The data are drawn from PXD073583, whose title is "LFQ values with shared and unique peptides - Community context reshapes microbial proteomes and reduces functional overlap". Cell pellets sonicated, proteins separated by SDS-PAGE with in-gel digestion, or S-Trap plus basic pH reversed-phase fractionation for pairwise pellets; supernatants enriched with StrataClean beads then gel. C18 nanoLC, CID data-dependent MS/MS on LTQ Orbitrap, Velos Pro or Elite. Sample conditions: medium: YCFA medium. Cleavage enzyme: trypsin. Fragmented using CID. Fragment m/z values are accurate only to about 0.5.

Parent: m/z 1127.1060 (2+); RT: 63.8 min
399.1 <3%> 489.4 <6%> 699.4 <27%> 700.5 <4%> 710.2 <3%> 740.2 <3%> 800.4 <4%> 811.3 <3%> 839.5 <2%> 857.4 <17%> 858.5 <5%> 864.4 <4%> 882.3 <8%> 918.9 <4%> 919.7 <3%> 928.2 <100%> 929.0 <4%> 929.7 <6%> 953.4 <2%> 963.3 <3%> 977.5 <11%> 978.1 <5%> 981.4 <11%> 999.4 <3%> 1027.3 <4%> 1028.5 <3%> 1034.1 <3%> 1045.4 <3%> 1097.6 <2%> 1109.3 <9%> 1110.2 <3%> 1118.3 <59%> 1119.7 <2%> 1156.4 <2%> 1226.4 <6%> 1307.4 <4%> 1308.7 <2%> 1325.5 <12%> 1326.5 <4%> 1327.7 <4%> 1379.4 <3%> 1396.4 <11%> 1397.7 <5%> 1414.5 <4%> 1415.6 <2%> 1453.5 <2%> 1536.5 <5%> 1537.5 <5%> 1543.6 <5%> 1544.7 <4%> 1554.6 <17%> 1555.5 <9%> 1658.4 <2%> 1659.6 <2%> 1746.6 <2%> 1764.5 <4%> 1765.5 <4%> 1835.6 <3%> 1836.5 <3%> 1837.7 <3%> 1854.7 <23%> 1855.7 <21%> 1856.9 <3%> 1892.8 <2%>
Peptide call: VSLVPVDESGNEVAGTPIAGTIK
Est. probability: 99%
Other candidates: none in contention
Modified residues: none | Chemical formula: C98H165N25O35 | Calculated monoisotopic mass: 2252.1900 Da | Error: +3.3 ppm | Intensity explained: 79% | Cleavages seen: 15 of 22 | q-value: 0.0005 | Taxon: Butyrivibrio fibrisolvens
Peak identities: 928.2 y10 or y19++; 1118.3 parent-H2O++; 699.4 y7; 1854.7 y19; 1855.7 y19 M+1; 857.4 y9; 1554.6 b16; 1325.5 b13; 1396.4 b14; 977.5 y20++; 1555.5 b16 M+1; 489.4 y5; 1226.4 b12; 1397.7 y15-NH3; 1543.6 y16; 1536.5 b16-H2O; 858.5 y9 M+1; 800.4 y8; 1414.5 y15; 1327.7 y14; 700.5 y7 M+1; 1027.3 y11; 1544.7 y16 M+1; 1307.4 b13-H2O; 1326.5 b13 M+1; 1034.1 y21++; 399.1 b4; 1835.6 b19; 710.2 b7; 1379.4 b14-NH3; 811.3 a8; 1836.5 b19 M+1; 1156.4 y12; 1415.6 y15 M+1; 1453.5 b15; 1892.8 b20